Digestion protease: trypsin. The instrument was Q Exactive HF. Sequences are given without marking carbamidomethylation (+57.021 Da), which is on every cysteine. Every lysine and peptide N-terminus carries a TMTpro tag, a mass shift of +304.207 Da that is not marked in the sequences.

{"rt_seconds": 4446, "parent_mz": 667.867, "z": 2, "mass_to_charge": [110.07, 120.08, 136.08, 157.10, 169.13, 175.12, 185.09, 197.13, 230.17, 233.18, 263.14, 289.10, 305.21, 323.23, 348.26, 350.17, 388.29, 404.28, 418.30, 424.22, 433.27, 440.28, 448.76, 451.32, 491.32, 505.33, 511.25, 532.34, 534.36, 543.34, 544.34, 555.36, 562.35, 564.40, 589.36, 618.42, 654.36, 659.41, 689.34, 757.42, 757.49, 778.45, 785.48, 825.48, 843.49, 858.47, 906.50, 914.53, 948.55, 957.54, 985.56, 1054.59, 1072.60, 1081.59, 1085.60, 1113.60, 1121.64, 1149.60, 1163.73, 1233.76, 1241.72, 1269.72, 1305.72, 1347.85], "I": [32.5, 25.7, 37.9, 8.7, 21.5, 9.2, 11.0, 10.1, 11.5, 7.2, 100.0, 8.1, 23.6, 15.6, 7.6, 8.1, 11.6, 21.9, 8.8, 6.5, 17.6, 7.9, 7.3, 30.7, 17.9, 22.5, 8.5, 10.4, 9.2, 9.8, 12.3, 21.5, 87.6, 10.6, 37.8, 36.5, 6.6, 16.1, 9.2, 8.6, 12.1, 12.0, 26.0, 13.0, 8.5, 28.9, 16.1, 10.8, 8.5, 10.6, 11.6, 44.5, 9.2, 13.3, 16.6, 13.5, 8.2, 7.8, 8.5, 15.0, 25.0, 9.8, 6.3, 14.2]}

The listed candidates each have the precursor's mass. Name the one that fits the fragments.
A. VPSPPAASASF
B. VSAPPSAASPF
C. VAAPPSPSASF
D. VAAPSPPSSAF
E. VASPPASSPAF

VSAPPSAASPF, listed as B. Series b and y, matched ions: 1 for A, 10 for B, 1 for C, 1 for D and 4 for E.

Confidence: 0.99
Peak identities: y2 263.14 | y3 350.17 | b1 404.28 | b2 491.32 | b3 562.35 | b4 659.41 | b6 843.49 | b7 914.53 | b8 985.56 | b9 1072.60 | b3-H2O 544.34 | b6-H2O 825.48 | b9-H2O 1054.59 | a3 534.36 | int PPSAA 424.22 | int PPSAAS 511.25 | F immonium 120.08 | whole tag 305.21